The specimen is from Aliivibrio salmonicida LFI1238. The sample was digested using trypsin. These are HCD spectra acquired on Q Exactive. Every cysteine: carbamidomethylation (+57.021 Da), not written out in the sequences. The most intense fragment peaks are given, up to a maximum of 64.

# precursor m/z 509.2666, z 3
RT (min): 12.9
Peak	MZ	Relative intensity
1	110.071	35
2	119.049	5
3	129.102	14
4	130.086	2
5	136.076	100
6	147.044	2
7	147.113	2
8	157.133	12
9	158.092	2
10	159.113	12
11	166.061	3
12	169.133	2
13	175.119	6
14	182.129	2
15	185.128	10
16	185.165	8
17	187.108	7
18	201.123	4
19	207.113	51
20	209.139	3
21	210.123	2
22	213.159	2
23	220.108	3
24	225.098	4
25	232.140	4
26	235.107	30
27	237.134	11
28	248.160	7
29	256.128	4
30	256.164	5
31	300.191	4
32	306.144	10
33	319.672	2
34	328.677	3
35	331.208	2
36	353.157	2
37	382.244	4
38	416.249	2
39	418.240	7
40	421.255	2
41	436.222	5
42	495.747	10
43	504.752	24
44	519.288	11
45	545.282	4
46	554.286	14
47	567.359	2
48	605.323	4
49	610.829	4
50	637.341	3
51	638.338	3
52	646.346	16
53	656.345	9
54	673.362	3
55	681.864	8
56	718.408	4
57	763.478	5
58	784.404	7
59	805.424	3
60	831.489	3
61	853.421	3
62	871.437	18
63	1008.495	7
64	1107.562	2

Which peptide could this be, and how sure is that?
1) YAAIVHSQHTSVGR (very strong)

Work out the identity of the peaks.
110.071: imm. H, 136.076: imm. Y, 157.133: int(AI-CO), 158.092: y1-NH3, 159.113: int(SV-CO), 175.119: y1, 185.128: int(AI), 185.165: int(IV-CO), 187.108: int(SV), 207.113: a2, 209.139: int(VH-CO), 213.159: int(IV), 225.098: int(HS), 232.140: y2, 235.107: b2, 237.134: int(VH), 256.164: int(AAI), 306.144: b3, 319.672: y6-H2O²⁺, 328.677: y6²⁺, 331.208: y3, 353.157: int(HSQ), 418.240: y4, 421.255: int(AIVH), 436.222: y8²⁺, 495.747: b9-NH3²⁺, 504.752: y9²⁺, 519.288: y5, 545.282: y10-H2O²⁺, 554.286: y10²⁺, 610.829: y11²⁺, 637.341: b6-H2O, 638.338: y6-H2O, 646.346: y12²⁺, 656.345: y6, 681.864: y13²⁺, 784.404: y7, 853.421: b8-NH3, 871.437: y8, 1008.495: y9, 1107.562: y10

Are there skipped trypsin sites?
It has none.

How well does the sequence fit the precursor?
Using the theoretical m/z of 509.2672, one obtains an error of -1.1 ppm.